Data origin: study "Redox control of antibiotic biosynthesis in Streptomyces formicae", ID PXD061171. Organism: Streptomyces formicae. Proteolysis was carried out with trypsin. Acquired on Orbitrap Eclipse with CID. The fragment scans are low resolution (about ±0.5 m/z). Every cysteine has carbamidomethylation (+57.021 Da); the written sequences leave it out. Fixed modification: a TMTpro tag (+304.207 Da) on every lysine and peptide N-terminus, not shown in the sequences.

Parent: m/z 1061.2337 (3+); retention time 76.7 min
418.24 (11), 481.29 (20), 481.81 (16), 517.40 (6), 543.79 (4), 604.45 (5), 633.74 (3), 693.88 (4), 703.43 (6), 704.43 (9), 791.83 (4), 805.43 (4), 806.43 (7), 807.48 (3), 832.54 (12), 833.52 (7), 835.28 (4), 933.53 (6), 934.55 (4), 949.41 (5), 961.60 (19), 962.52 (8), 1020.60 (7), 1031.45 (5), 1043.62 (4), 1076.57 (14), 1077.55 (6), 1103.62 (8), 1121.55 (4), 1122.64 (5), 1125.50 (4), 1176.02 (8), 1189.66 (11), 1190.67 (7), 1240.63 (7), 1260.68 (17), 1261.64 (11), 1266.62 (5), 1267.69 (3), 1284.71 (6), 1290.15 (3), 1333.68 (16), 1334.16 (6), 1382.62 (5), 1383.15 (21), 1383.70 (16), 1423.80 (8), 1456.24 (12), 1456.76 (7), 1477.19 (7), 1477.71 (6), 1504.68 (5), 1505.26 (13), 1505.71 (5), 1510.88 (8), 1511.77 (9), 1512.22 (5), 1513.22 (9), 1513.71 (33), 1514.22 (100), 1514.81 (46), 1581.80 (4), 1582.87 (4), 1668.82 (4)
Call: IVSVETSTYTQSASYALDGAEKPR
Conf.: 99%
Mods: only the fixed ones; Explained intensity: 49%; Bond coverage: 19 of 23; Source protein: Ig-like domain repeat protein (KY5_3740, A0A291QB17); Location: 105-128; Residues the ladder does not order: T10-Q11, G19-E21, P23-R24
Peak assignments: b1 (418.24), y6 2+ (481.29), b2 (517.40), b3 (604.45), b4 (703.43), y3 (704.43), b5 (832.54), b6 (933.53), b6 isotope (934.55), y15 2+ (949.41), y6 or b15 2+ (961.60), b7 (1020.60), y7 (1076.57), y7 isotope (1077.55), b8-H2O (1103.62), b8 (1121.55), y18 2+ (1125.50), y19 2+ (1176.02), y8 (1189.66), y8 isotope (1190.67), y9 (1260.68), y9 isotope (1261.64), b9-H2O (1266.62), b9-H2O isotope (1267.69), b9 (1284.71), y21 2+ (1290.15), y23 2+ (1383.15), y10 (1423.80), b22 2+ (1456.24), y11 (1510.88), y11 isotope (1511.77), b11 (1513.71), y12 (1581.80), y13 (1668.82)